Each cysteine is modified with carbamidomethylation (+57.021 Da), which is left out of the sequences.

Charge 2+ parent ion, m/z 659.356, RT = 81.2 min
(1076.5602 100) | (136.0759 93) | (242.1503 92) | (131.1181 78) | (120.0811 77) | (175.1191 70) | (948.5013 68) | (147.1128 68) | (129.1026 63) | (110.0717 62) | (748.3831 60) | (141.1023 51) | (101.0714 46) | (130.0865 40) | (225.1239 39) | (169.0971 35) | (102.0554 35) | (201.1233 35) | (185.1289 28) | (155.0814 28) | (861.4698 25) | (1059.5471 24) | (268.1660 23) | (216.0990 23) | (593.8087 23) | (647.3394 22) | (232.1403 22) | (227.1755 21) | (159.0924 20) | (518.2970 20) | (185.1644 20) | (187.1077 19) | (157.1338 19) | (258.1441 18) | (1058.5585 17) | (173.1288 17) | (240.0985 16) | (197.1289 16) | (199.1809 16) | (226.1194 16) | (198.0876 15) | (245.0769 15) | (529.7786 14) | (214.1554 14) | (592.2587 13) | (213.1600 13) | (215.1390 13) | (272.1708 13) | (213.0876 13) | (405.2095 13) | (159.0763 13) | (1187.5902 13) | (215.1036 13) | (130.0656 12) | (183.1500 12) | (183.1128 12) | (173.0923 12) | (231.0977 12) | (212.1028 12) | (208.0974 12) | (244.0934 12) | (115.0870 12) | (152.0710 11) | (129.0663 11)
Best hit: LQQSLTELTER - 99%
Mods: none; Molecular formula: C55H96N16O21; Intensity explained: 36%; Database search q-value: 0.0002; Source protein: Fibronectin type-III domain-containing protein (let-805, Q9UB28); Location: 4120-4130; Organism: Caenorhabditis elegans; Observed mass: 1316.697 Da; Stretches of unproven order: L1-Q2, T9-E10
Identified fragments: {"101.0714": "immonium Q", "102.0554": "immonium E", "175.1191": "y1", "214.1554": "a2", "225.1239": "b2-NH3", "242.1503": "b2", "405.2095": "y3", "518.2970": "y4", "529.7786": "y9-H2O++", "593.8087": "y10-H2O++", "647.3394": "y5", "748.3831": "y6", "861.4698": "y7", "948.5013": "y8", "1058.5585": "y9-H2O", "1076.5602": "y9", "1187.5902": "y10-NH3"}

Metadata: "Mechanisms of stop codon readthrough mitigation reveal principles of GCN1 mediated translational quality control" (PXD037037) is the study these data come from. The study covers Caenorhabditis elegans and Homo sapiens. Digested with trypsin. Precursors were fragmented using HCD; instrument: Q Exactive HF.